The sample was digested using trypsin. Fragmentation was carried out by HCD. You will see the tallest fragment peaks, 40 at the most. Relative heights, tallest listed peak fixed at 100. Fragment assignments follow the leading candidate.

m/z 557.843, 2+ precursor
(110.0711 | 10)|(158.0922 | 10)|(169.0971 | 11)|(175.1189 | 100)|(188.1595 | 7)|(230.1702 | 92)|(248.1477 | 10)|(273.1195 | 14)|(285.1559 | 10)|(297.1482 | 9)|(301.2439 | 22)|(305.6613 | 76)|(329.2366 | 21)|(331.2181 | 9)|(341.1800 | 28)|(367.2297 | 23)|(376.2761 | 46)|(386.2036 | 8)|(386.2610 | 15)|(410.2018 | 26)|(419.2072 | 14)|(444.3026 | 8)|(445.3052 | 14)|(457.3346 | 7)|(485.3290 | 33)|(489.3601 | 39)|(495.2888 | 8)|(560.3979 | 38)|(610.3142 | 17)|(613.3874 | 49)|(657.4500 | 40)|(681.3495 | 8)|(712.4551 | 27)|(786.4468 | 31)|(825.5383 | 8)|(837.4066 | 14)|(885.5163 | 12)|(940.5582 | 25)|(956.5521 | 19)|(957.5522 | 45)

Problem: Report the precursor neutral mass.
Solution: (m/z − 1.00728) × 2 = 1113.671 Da.

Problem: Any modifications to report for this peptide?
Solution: Yes, the peptide is modified: a TMT 6/10/11-plex tag on the N-terminus.

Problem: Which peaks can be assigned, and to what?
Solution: y1+ at 175.1189, y7+ at 786.4468, b1+ at 329.2366, b2+ at 386.2610, b3+ at 485.3290, b4+ at 613.3874, b5+ at 712.4551, b6+ at 825.5383, b7+ at 940.5582, y1-NH3+ at 158.0922, y2-NH3+ at 273.1195, y3-NH3+ at 386.2036, a1+ at 301.2439, a3+ at 457.3346, internal GVQ at 285.1559, tag ion at 230.1702

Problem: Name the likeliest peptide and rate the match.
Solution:
  [TMT6plex]-VGVQVLDR (99%)

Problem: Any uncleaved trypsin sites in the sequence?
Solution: Zero.